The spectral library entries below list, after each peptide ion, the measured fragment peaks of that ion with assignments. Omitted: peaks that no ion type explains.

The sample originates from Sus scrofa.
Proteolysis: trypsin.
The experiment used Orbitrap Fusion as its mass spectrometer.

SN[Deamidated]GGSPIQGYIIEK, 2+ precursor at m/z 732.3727
129.1015|0.049 (y1-H2O+), 130.0854|0.031 (y1-NH3+), 145.0603|0.029 (GS internal), 147.1119|0.063 (y1+), 183.1483|0.049 (PI-CO internal)
203.0658|0.033 (b2+), 211.1428|0.034 (PI internal), 230.0766|0.031 (N[Deamidated]GG internal), 258.1443|0.086 (y2-H2O+), 260.0864|0.041 (b3+)
276.1546|0.130 (y2+), 299.0985|0.071 (b4-H2O+), 317.1090|0.045 (b4+), 339.2026|0.055 (PIQ internal), 376.1462|0.038 (a5+)
386.1299|0.162 (b5-H2O+), 389.2392|0.145 (y3+), 404.1406|0.140 (b5+), 462.2352|0.023 (IQGY internal), 483.1822|0.028 (b6-H2O+)
502.3238|0.081 (y4+), 530.8061|0.206 (y9++), 559.2859|0.041 (PIQGY internal), 565.3129|0.021 (y10-H2O++), 574.3224|0.050 (y10++)
586.2833|0.027 (a7+), 596.2679|0.050 (b7-H2O+), 614.2771|0.042 (b7+), 665.3799|0.035 (y5+), 672.3704|0.064 (PIQGYI internal)
688.8563|0.024 (y13++), 722.4072|0.298 (y6+), 723.8664|0.058 (parent-NH3++), 724.3276|0.031 (b8-H2O+), 742.3318|0.043 (b8+)
833.4377|0.087 (y7-NH3+), 850.4656|0.277 (y7+), 944.4152|0.034 (b10-H2O+), 962.4296|0.049 (b10+), 963.5455|0.080 (y8+)
1057.4813|0.030 (b11-H2O+), 1060.6025|1.000 (y9+), 1075.4976|0.057 (b11+), 1147.6345|0.083 (y10+), 1188.5905|0.031 (b12+)
1204.6517|0.090 (y11+), 1261.6743|0.052 (y12+)
Certainty: 0.98

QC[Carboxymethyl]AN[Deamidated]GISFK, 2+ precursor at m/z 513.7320
101.0698|0.050 (a1+), 120.0795|0.136 (imm. F), 129.1010|0.203 (y1-H2O+), 130.0849|0.087 (y1-NH3+), 147.1115|0.210 (y1+)
187.0695|0.053 (AN[Deamidated] internal), 244.0922|0.038 (AN[Deamidated]G internal), 262.0842|0.102 (a2+), 272.0678|0.048 (b2-H2O+), 273.0529|0.170 (b2-NH3+)
290.0789|0.062 (b2+), 294.1798|0.152 (y2+), 344.0893|0.056 (b3-NH3+), 369.1925|0.054 (y7++), 381.2120|0.268 (y3+)
458.1335|0.093 (b4-H2O+), 494.2964|0.059 (y4+), 504.7257|1.000 (parent-H2O++), 516.1399|0.042 (b5-NH3+), 551.3179|0.233 (y5+)
628.2402|0.044 (b6-H2O+), 648.3326|0.053 (y6-H2O+), 666.3448|0.614 (y6+), 715.2708|0.055 (b7-H2O+), 719.3707|0.051 (y7-H2O+)
737.3820|0.394 (y7+), 898.3992|0.069 (y8+)
Certainty: 0.99

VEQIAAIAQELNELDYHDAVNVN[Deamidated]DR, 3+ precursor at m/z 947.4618
175.1190|0.259 (y1+), 201.1236|0.155 (a2+), 214.1556|0.107 (QI-CO internal), 229.1184|0.279 (b2+), 230.1137|0.086 (EQ-CO internal)
240.0982|0.095 (EQ-H2O internal), 242.1480|0.089 (QI internal), 258.1080|0.157 (EQ internal), 290.1465|0.909 (y2+), 329.1447|0.092 (AQE internal)
329.1857|0.098 (a3+), 357.1775|0.980 (b3+), 371.1929|0.129 (EQI internal), 405.1741|0.361 (y3+), 470.2573|0.111 (b4+)
541.2987|0.184 (b5+), 595.3112|0.102 (b6-NH3+), 612.3360|0.394 (b6+), 618.2846|0.231 (y5+), 717.3566|0.117 (y6+)
725.4188|0.194 (b7+), 788.3882|0.205 (y7+), 903.4168|0.185 (y8+), 958.9420|0.236 (y16++), 1013.9573|0.104 (y17-H2O++)
1014.4506|0.217 (y17-NH3++), 1022.9676|0.155 (y17++), 1023.4669|0.351 (y17++ isotope), 1040.4745|0.239 (y9+), 1058.4827|0.869 (y18++)
1115.0261|0.436 (y19++), 1150.5464|0.558 (y20++), 1177.5602|0.139 (y21-NH3++), 1186.0615|0.558 (y21++), 1186.5651|1.000 (y21++ isotope)
1203.5441|0.337 (y10+), 1242.5990|0.173 (y22++), 1318.5695|0.242 (y11+), 1431.6580|0.159 (y12+), 1674.7382|0.087 (y14+)
Certainty: 0.99